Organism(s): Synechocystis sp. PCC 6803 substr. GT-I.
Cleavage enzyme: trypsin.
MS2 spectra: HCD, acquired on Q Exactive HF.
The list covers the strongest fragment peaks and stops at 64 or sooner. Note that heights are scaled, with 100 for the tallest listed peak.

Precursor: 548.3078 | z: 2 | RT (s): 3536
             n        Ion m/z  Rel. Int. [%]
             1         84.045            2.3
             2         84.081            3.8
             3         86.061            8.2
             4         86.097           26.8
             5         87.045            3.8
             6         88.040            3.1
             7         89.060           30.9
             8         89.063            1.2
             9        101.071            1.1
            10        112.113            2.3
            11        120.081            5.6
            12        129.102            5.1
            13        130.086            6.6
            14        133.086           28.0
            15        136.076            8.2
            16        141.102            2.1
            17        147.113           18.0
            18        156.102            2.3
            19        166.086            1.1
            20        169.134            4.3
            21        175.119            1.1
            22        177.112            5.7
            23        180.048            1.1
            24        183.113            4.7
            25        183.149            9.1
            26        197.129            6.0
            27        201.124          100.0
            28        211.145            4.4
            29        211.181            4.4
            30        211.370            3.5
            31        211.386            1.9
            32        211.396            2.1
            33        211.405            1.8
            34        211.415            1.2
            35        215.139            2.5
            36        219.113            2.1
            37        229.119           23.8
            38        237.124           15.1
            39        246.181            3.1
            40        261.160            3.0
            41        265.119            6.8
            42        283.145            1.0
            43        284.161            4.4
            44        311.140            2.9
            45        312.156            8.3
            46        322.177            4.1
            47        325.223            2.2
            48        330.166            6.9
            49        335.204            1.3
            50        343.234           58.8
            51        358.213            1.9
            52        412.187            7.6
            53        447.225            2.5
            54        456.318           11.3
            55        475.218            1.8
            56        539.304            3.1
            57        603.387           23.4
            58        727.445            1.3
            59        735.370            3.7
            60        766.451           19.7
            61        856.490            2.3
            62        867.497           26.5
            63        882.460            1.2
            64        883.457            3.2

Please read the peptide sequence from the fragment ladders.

The precursor at m/z 548.3078 with charge 2+ has a neutral mass of 1094.601 Da.

Series: y; read from: C-terminus; start: water plus a proton (19.018):
y1 147.113: +128.095 = K
y2 246.181: +99.068 = V
y3 343.234: +97.053 = P
y4 456.318: +113.084 = L/I
y5 603.387: +147.069 = F
y6 766.451: +163.064 = Y
y7 867.497: +101.046 = T
Remaining mass between the last y ion and MH+: 228.11 = a gap, perhaps D + L/I, or E + V, or M + P

b-ion series, N-terminus onward, starting at 1.007 (a proton):
b2 229.119: +228.112 = a gap, perhaps D + L/I, or E + V, or M + P
b3 330.166: +101.047 = T

Combined: [gap 228.112]TYFLPVK. These steps give only the mass of each gap. I and L are not distinguished.

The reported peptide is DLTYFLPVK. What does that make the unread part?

DL weighs 228.111, for the gap of 228.112.
The whole peptide comes to 1094.601 Da, against 1094.601 measured.

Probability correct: 99%
Fragment matches:
84.08	immonium K-NH3
86.10	immonium L/I
88.04	a1
120.08	immonium F
129.10	y1-H2O
130.09	y1-NH3
136.08	immonium Y
147.11	y1
169.13	int. PV-CO
183.15	int. LP-CO
197.13	int. PV
201.12	a2
211.15	int. LP
215.14	int. LT
229.12	b2
237.12	int. TY-CO
246.18	y2
261.16	int. FL
265.12	int. TY
283.15	int. YF-CO
311.14	int. YF
312.16	b3-H2O
325.22	y3-H2O
330.17	b3
343.23	y3
358.21	int. FLP
412.19	int. TYF
456.32	y4
475.22	b4-H2O
539.30	prec-H2O 2+
603.39	y5
735.37	b6-H2O
766.45	y6
867.50	y7